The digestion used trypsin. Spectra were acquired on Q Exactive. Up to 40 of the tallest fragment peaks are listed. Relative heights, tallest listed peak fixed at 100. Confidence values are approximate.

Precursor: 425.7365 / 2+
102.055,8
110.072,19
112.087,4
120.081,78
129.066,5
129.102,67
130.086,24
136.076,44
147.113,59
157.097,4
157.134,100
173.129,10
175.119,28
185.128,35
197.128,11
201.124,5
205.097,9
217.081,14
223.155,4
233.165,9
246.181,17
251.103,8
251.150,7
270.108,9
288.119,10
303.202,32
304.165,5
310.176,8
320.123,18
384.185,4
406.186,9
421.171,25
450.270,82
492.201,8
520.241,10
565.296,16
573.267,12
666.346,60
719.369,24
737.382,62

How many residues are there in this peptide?
It contains 8 residues.

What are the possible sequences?
1. LATDFGVK - confident, 99%

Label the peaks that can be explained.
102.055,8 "?"
110.072,19 "?"
112.087,4 "?"
120.081,78 "immonium F"
129.066,5 "?"
129.102,67 "y(1)-H2O"
130.086,24 "y(1)-NH3"
136.076,44 "?"
147.113,59 "y(1)"
157.097,4 "internal GV"
157.134,100 "a(2)"
173.129,10 "?"
175.119,28 "?"
185.128,35 "b(2)"
197.128,11 "?"
201.124,5 "?"
205.097,9 "internal FG"
217.081,14 "internal TD"
223.155,4 "?"
233.165,9 "?"
246.181,17 "y(2)"
251.103,8 "?"
251.150,7 "?"
270.108,9 "internal ATD-H2O"
288.119,10 "internal ATD"
303.202,32 "y(3)"
304.165,5 "internal FGV"
310.176,8 "?"
320.123,18 "internal DFG"
384.185,4 "?"
406.186,9 "?"
421.171,25 "internal TDFG"
450.270,82 "y(4)"
492.201,8 "?"
520.241,10 "?"
565.296,16 "y(5)"
573.267,12 "?"
666.346,60 "y(6)"
719.369,24 "y(7)-H2O"
737.382,62 "y(7)"

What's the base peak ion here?
m/z 157.134 represents a(2), namely the first 2 residues (LA), charge 1+, minus CO.

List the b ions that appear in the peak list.
b2.